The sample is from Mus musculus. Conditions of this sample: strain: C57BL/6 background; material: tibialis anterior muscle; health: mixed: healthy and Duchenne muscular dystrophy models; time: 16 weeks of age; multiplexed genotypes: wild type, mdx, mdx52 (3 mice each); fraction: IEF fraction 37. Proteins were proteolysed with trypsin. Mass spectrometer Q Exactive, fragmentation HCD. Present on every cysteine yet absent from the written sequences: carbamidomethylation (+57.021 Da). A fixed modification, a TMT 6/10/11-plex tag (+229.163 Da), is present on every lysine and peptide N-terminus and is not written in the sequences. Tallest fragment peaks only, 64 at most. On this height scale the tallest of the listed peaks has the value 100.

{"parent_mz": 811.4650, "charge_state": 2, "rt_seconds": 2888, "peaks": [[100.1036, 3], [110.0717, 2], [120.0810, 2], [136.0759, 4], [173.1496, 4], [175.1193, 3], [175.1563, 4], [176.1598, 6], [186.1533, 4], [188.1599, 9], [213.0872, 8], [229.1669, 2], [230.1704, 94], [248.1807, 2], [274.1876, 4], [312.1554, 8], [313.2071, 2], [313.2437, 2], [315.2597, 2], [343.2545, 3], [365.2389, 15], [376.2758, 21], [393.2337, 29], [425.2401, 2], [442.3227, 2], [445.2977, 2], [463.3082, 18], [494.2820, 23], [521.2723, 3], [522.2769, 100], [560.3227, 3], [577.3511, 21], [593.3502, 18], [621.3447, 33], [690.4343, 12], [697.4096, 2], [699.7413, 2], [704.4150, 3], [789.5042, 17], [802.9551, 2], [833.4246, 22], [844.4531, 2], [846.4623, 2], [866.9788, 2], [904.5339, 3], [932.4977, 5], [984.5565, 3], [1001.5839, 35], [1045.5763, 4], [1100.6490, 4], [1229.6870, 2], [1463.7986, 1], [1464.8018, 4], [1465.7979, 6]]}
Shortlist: {"YEVPDVINSK": "99%"}
Modified residues: only the fixed ones | Elemental formula: C68[13C]8H122N14[15N]2O22 | Theoretical neutral mass: 1620.9129 Da | Precursor mass error: +1.6 ppm | Share of listed intensity explained: 86% | Cleavages seen: 9 of 9 | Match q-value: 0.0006 | Measured neutral mass: 1620.915 Da | Order not fixed by the main ion series: none
Peak identities:
376.2758: y(1)
463.3082: y(2)
577.3511: y(3)
690.4343: y(4)
789.5042: y(5)
904.5339: y(6)
1001.5839: y(7)
1100.6490: y(8)
1229.6870: y(9)
393.2337: b(1)
522.2769: b(2)
621.3447: b(3)
833.4246: b(5)
932.4977: b(6)
1045.5763: b(7)
445.2977: y(2)-H2O
560.3227: y(3)-NH3
984.5565: y(7)-NH3
365.2389: a(1)
494.2820: a(2)
593.3502: a(3)
802.9551: parent-NH3++
213.0872: int PD
312.1554: int VPD
425.2401: int PDVI
136.0759: Imm-Y
230.1704: cleaved tag